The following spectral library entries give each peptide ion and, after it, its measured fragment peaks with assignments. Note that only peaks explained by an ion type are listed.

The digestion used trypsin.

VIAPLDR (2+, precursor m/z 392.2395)
175.119 [459] (y1);
185.165 [843] (a2);
213.160 [344] (b2);
250.645 [245] (y4++);
284.195 [29] (b3);
290.147 [36] (y2);
326.174 [34] (int(PLD));
403.230 [88] (y3);
483.257 [74] (y4-NH3);
500.283 [435] (y4);
554.295 [66] (y5-NH3);
571.320 [999] (y5);
684.406 [102] (y6)
How sure: 99%

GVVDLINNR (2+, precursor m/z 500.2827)
129.102 [999] (a2);
157.097 [393] (b2);
157.109 [37] (y1-H2O);
158.092 [41] (y1-NH3);
175.119 [198] (y1);
187.108 [83] (int(VD-CO));
201.123 [70] (int(DL-CO));
215.101 [156] (int(VD));
228.134 [33] (int(IN));
229.095 [30] (int(NN));
229.119 [44] (int(DL));
256.166 [45] (b3);
272.136 [60] (y2-NH3);
289.161 [84] (y2);
328.187 [70] (int(VDL));
371.193 [55] (b4);
386.178 [99] (y3-NH3);
403.204 [394] (y3);
484.279 [29] (b5);
516.289 [529] (y4);
612.348 [33] (y5-NH3);
629.373 [624] (y5);
727.377 [57] (y6-NH3);
744.398 [822] (y6);
825.442 [31] (b8);
843.469 [424] (y7)
How sure: 99%